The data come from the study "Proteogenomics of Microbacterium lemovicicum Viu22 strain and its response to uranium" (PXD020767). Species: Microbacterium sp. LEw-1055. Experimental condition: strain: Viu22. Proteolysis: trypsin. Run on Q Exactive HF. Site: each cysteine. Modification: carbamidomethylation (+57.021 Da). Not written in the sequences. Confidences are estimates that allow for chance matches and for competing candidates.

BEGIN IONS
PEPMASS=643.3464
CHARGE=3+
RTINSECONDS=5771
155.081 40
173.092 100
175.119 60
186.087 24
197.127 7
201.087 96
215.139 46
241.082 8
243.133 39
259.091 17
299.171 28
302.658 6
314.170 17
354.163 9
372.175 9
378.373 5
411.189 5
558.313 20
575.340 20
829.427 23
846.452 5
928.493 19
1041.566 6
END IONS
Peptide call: AEIEELGQLVAAEPFRR
Confidence: 90%
Other contenders: n/a
Modified residues: none | Formula: C85H138N24O27 | Precursor mass error: +0.5 ppm | Explained intensity: 89% | Bonds covered: 5 of 16 | Measured neutral mass: 1927.017 Da
Explained peaks:
175.119  y1
575.340  y4
846.452  y7
201.087  b2
314.170  b3
558.313  y4-NH3
829.427  y7-NH3
928.493  y8-NH3
173.092  a2
186.087  int(GQ)
215.139  int(EI-CO)
241.082  int(EE-H2O)
243.133  int(EI)
259.091  int(EE)
299.171  int(LGQ)
354.163  int(EIE-H2O)
372.175  int(EIE)